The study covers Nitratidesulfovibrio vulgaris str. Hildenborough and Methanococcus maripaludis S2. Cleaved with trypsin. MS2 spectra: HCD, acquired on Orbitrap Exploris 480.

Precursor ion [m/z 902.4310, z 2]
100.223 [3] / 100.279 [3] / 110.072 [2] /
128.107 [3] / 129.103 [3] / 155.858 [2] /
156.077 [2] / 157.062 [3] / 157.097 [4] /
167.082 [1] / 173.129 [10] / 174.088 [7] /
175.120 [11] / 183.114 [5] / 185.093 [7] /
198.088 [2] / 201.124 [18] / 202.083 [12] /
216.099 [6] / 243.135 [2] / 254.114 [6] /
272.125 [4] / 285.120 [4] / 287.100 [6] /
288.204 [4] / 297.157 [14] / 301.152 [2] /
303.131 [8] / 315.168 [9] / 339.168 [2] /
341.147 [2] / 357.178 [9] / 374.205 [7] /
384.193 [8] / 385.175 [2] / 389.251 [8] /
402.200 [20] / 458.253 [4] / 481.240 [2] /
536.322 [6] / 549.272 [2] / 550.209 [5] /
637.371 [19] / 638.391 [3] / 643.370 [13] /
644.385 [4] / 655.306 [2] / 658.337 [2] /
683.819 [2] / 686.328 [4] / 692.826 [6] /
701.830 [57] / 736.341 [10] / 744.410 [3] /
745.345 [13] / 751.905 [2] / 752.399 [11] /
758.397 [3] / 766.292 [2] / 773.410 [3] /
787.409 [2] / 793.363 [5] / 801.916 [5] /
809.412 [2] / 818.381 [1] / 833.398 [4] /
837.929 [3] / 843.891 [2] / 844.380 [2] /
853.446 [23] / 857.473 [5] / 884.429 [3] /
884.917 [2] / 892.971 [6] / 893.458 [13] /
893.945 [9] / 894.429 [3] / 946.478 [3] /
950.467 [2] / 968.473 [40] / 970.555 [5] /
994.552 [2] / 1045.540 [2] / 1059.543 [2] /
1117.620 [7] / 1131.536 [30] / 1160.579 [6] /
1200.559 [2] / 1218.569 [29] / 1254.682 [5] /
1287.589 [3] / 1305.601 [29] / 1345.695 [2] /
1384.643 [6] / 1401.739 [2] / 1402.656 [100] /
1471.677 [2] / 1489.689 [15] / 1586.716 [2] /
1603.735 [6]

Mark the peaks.
157.097 [int(SP-CO)], 167.082 [int(SP-H2O)], 173.129 [a2], 174.088 [int(NS-CO)], 175.120 [y1], 183.114 [b2-H2O], 185.093 [int(SP)], 198.088 [int(TN-H2O)], 201.124 [b2], 202.083 [int(NS)], 216.099 [int(TN)], 254.114 [int(SPS-H2O)], 272.125 [int(SPS)], 285.120 [int(TNS-H2O)], 288.204 [y2], 297.157 [b3-H2O], 303.131 [int(TNS)], 315.168 [b3], 374.205 [a4], 384.193 [b4-H2O], 385.175 [b4-NH3], 389.251 [y3], 402.200 [b4], 481.240 [b5-H2O], 536.322 [y4], 637.371 [y5], 655.306 [b7-H2O], 692.826 [y12-H2O(2+)], 701.830 [y12(2+)], 736.341 [y13-H2O(2+)], 745.345 [y13(2+)], 752.399 [y6], 793.363 [y14-H2O(2+)], 843.891 [y15-H2O(2+)], 844.380 [y15-NH3(2+)], 853.446 [y7], 950.467 [y8-H2O], 968.473 [y8], 1131.536 [y9], 1200.559 [y10-H2O], 1218.569 [y10], 1287.589 [y11-H2O], 1305.601 [y11], 1384.643 [y12-H2O], 1402.656 [y12], 1471.677 [y13-H2O], 1489.689 [y13], 1586.716 [y14-NH3], 1603.735 [y14]

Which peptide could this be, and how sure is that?
VTNSPSSYDTDTFTIR (confidence 99%)
Looks chimeric with: KGDTFHFIVDGKPWR (2+, m/z 901.98): 301.152 [b3], 458.253 [y3], 549.272 [b5], 643.370 [y5], 686.328 [b6], 758.397 [y6], 833.398 [b7], 946.478 [b8], 970.555 [y8], 1117.620 [y9], 1160.579 [b10], 1254.682 [y10], 1345.695 [b12]